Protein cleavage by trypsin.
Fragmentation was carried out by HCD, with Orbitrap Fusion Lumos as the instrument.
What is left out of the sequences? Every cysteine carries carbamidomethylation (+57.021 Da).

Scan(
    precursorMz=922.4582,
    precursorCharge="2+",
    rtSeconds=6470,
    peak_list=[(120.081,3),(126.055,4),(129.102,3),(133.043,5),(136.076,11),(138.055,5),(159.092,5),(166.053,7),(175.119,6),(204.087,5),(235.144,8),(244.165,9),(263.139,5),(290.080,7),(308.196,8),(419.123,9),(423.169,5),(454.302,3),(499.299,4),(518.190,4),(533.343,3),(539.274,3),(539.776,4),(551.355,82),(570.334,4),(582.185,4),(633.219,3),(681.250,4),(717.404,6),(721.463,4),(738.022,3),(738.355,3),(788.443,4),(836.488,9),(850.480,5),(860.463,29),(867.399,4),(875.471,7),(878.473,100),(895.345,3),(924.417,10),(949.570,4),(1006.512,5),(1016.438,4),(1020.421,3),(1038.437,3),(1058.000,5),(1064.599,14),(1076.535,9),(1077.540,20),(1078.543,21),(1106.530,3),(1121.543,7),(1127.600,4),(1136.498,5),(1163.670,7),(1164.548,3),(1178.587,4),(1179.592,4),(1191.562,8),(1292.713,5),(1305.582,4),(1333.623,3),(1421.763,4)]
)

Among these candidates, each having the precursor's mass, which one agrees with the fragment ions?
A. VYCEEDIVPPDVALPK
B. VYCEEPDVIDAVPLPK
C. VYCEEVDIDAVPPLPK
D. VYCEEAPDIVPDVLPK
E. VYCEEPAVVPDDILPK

Candidate C.

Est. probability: 99%
Interpreted peaks: y_5 (551.36) | y_10 (1064.60) | imm. Y (136.08) | y_8 (836.49) | CEE internal (419.12) | y_2 (244.17) | PPL internal (308.20) | a_2 (235.14) | y_11 (1163.67) | b_3 (423.17) | imm. C(cam) (133.04) | y_12 (1292.71) | b_2 (263.14) | y_13 (1421.76) | b_5 (681.25) | y_7 (721.46) | CEEV internal (518.19) | YCEE internal (582.19) | y_9 (949.57) | y_1-H2O (129.10) | b_7 (895.35) | y_4 (454.30)